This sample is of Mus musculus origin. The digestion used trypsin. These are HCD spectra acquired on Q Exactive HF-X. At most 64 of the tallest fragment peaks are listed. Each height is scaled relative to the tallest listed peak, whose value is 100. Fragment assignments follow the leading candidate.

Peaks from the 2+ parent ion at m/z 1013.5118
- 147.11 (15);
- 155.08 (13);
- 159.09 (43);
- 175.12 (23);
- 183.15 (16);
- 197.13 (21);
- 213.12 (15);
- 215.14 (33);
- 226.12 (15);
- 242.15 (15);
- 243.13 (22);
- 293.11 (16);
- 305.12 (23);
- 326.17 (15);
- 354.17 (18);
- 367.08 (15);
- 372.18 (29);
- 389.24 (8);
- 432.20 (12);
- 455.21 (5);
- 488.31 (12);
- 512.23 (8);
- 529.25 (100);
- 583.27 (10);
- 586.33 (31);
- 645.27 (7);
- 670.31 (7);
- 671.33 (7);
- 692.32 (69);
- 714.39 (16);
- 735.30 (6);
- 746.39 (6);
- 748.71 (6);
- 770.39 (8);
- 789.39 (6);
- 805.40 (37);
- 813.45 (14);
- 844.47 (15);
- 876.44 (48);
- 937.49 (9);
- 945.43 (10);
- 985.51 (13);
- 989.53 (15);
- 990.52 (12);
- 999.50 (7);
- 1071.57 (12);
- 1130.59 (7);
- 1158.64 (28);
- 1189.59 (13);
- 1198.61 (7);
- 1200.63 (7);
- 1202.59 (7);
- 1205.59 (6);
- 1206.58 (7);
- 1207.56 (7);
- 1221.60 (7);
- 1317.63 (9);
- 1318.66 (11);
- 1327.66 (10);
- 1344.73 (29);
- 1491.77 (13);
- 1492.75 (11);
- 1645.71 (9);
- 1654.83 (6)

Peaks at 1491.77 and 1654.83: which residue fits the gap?
Measured gap 163.06 versus residue mass 163.06: a match to tyrosine (Y).

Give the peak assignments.
147.11 -> y1 +K; 389.24 -> y3 +EI; 488.31 -> y4 +V; 844.47 -> y7 +EQV; 1158.64 -> y10 +SNI; 1344.73 -> y11 +W; 1491.77 -> y12 +F; 746.39 -> y12 2+; 1654.83 -> y13 +Y; 243.13 -> b2 +EI; 372.18 -> b3 +E; 354.17 -> b3-H2O; 215.14 -> a2; 159.09 -> W immonium

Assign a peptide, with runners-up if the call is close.
EIEYFWSNIEQVVEIK
P(correct): 99%
Probable co-eluting peptide: MSDSADKPIDNDAEGVWSPDIEQSFQEALAIYPPCGR (4+, m/z 1013.72): 175.12 -> y1; 432.20 -> y4; 529.25 -> y5; 692.32 -> y6; 735.30 -> b7; 805.40 -> y7; 876.44 -> y8; 945.43 -> b9